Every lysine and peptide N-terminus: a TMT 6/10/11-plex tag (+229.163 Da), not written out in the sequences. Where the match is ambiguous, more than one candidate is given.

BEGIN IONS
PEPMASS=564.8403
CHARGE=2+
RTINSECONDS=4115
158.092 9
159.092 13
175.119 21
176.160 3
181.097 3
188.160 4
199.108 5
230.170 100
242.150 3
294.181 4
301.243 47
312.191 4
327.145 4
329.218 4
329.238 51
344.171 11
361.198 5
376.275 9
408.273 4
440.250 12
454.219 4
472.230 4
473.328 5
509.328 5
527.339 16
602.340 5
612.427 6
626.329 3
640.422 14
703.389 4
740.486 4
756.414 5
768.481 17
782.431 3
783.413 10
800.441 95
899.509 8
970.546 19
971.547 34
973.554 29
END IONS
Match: VPTLQWR (99%)
Mods: only the fixed ones; Calculated mass: 1127.6654 Da; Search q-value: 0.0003; Measured neutral mass: 1127.666 Da
Ions assigned: y1 (175.12), y2 (361.20), y4 (602.34), y5 (703.39), y6 (800.44), b1 (329.24), b3 (527.34), b4 (640.42), b5 (768.48), y1-17 (158.09), y2-17 (344.17), y3-17 (472.23), y6-18 (782.43), y6-17 (783.41), b3-18 (509.33), a1 (301.24), a4 (612.43), a5 (740.49), int PT-18 (181.10), int PT (199.11), int LQ (242.15), int PTL-18 (294.18), int PTL (312.19), int PTLQ (440.25), int PTLQW (626.33), W immonium (159.09), whole tag (230.17)

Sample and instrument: The sample was prepared from Drosophila melanogaster. Recorded for this sample: run type: fraction series; strain: w1118; material: thorax (skeletal muscle), male; mixed conditions: age 1 week and 8 weeks; fraction: 10. The proteins underwent trypsin digestion. Note that the data were acquired on Orbitrap Fusion with HCD fragmentation.